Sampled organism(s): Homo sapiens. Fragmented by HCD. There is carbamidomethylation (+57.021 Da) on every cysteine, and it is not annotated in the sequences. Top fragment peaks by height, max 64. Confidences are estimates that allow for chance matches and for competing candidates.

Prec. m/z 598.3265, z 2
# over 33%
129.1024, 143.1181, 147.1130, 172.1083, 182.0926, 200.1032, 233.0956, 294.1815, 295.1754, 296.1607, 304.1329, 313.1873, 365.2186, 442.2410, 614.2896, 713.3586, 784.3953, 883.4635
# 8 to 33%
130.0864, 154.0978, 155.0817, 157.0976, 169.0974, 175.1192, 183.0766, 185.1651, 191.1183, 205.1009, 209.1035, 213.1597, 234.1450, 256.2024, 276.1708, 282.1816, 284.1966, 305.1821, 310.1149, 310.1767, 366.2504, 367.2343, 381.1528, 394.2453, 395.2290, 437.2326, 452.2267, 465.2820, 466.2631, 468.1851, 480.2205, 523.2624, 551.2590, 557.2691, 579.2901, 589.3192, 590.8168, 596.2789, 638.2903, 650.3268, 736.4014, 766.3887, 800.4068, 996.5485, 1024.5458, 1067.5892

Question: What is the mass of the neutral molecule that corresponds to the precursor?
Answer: It comes to 1194.638 Da, via (m/z − 1.00728) × 2.

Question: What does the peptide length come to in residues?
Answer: Number of residues: 12.

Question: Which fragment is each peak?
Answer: {"y1 +K": 147.11, "y2 +S": 234.15, "y3 +A": 305.18, "y4 +H": 442.24, "y5 +D": 557.27, "y6 +G": 614.29, "y7 +V": 713.36, "y8 +A": 784.40, "y9 +V": 883.46, "y10 +L": 996.55, "y11 +A": 1067.59, "b2 +QA": 200.10, "b3 +L": 313.19, "y1-H2O": 129.10, "y1-NH3": 130.09, "y6-H2O": 596.28, "y8-H2O": 766.39, "b2-H2O": 182.09, "b2-NH3": 183.08, "b3-H2O": 295.18, "b3-NH3": 296.16, "b4-H2O": 394.25, "b4-NH3": 395.23, "b5-H2O": 465.28, "b5-NH3": 466.26, "b8-H2O": 736.40, "b9-H2O++": 437.23, "a2": 172.11, "precursor-H2O++": 589.32, "int. VG": 157.10, "int. LV-CO": 185.17, "int. HA": 209.10, "int. LV": 213.16, "int. ALV": 284.20, "int. GDH": 310.11, "int. GDHA": 381.15}

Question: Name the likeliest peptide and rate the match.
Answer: {"QALVAVGDHASK": "very high"}

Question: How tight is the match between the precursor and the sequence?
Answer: The m/z should be 598.3251 in theory, so the error is +2.3 ppm.

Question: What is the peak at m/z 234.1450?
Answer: For m/z 234.1450, the assignment is y2: the last 2 residues (SK), charge 1+.

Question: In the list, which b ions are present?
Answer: b2 and b3.